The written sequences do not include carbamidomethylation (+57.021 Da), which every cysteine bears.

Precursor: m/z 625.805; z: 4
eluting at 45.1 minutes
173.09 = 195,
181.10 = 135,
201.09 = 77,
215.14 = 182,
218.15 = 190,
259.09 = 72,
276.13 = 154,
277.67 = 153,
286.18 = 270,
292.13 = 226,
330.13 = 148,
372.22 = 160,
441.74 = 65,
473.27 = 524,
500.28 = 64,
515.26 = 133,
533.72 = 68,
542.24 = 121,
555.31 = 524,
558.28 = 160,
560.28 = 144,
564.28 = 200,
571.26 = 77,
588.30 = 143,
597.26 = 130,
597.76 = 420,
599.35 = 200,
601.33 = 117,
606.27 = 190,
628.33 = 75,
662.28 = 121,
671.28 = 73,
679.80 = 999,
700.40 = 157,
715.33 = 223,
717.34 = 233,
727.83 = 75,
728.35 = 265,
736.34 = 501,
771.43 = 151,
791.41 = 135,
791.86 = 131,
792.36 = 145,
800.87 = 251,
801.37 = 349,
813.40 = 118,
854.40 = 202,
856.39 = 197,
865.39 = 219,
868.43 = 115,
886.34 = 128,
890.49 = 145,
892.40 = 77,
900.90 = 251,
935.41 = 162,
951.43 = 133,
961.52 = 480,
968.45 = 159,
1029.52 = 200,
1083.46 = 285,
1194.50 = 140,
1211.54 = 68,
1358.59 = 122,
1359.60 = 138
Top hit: KKDQVTAQ[+0.9840]EIFQDNHEDGPTAK (0.99)
PTMs: deamidation on Q8 | Formula: C106H166N30O40 | Theoretical neutral mass: 2499.1878 Da | Intensity explained: 67% | Bond coverage: 16 of 21 | Protein: X-ray repair cross-complementing protein 5 (XRCC5, P13010) | Residues: 544-565 | Precursor neutral mass: 2499.191 Da
Peak labels:
  173.09 int. TA
  201.09 int. AQ[+0.9840]
  218.15 y2
  259.09 int. Q[+0.9840]E
  276.13 int. FQ
  330.13 int. AQ[+0.9840]E
  372.22 b3
  441.74 b8-H2O++
  473.27 y5
  500.28 b4
  515.26 b9++
  533.72 y10-NH3++
  542.24 y10++
  571.26 y6-NH3
  588.30 y6
  597.26 y11-H2O++
  597.76 y11-NH3++
  599.35 b5
  606.27 y11++
  671.28 y12-NH3++
  679.80 y12++
  700.40 b6
  717.34 y7
  727.83 y13-NH3++
  736.34 y13++
  771.43 b7
  791.86 y14-H2O++
  792.36 y14-NH3++
  800.87 y14++
  801.37 y14++ 13C
  854.40 y8
  856.39 y15-H2O++
  865.39 y15++
  892.40 y16-NH3++
  900.90 y16++
  951.43 y17++
  968.45 y9
  1029.52 b9
  1083.46 y10
  1194.50 y11-NH3
  1211.54 y11
  1358.59 y12
  1359.60 y12 13C

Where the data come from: The analysed material came from Homo sapiens. Experimental condition: treatment: SP1 motif DNA; method: label-free. The sample was digested using trypsin. Fragmented using HCD.